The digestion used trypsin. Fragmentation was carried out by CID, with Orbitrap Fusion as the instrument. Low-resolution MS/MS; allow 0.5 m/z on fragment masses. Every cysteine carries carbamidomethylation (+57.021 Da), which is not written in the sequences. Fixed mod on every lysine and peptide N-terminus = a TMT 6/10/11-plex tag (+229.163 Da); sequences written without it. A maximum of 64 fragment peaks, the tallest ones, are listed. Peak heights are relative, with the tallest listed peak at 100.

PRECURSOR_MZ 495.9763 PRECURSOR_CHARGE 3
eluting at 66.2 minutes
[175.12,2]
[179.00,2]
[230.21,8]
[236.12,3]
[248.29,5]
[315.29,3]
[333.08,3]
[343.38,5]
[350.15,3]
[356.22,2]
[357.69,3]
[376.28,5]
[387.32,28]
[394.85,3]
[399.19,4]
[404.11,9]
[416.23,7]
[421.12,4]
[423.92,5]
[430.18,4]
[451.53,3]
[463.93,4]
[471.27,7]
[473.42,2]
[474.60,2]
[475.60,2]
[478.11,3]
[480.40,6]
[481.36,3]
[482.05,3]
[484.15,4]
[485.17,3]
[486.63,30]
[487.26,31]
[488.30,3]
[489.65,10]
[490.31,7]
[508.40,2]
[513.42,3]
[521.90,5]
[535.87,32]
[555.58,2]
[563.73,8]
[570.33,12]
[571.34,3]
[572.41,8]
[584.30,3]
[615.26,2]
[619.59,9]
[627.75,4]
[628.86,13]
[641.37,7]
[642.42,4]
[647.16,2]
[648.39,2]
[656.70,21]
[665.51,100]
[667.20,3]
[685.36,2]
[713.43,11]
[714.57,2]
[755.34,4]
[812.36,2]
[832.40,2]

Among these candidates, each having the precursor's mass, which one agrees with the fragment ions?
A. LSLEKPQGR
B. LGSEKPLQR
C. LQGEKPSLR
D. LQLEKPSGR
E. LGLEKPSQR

D, that is, LQLEKPSGR. The b and y ion matches total 7 for A, 8 for B, 6 for C, 13 for D and 7 for E.

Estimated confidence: near certain, 99%
Annotation: {"y_1": 175.12, "y_4": 416.23, "y_5^2": 387.32, "y_7^2": 508.40, "y_8^2": 572.41, "b_1": 343.38, "b_2": 471.27, "b_4": 713.43, "b_5^2": 535.87, "b_8^2": 656.70, "a_1": 315.29, "b_4 13C": 714.57}